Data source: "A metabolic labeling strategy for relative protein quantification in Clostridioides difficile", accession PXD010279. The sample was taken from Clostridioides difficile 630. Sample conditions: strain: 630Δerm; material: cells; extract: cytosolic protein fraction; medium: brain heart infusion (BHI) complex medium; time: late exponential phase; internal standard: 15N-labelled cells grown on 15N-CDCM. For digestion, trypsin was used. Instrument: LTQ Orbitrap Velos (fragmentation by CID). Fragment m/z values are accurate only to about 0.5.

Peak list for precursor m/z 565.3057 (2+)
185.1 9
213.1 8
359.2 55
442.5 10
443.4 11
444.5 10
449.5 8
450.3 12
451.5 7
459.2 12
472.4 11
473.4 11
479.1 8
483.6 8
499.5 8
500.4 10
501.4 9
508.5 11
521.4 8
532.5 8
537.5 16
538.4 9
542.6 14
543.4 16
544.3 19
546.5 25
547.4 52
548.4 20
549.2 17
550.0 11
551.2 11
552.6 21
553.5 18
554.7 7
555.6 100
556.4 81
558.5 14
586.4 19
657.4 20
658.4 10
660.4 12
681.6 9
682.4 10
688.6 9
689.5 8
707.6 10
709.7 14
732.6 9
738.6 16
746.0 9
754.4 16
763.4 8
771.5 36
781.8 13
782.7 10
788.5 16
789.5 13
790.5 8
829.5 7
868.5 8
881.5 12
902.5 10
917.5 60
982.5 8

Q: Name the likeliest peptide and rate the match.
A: IVEMANIPSR 0.99

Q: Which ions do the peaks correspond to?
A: 213.1 (b2), 359.2 (y3), 459.2 (y8++), 472.4 (y4), 473.4 (b4), 544.3 (b5), 586.4 (y5), 657.4 (y6), 771.5 (b7), 788.5 (y7), 868.5 (b8), 917.5 (y8)

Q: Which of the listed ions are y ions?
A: y3, y4, y5, y6, y7 and y8.

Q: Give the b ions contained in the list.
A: b2, b4, b5, b7 and b8.

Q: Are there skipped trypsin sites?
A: No missed sites.

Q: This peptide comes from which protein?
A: Large ribosomal subunit protein uL10 (rplJ, Q18CE8), residues 124 to 133.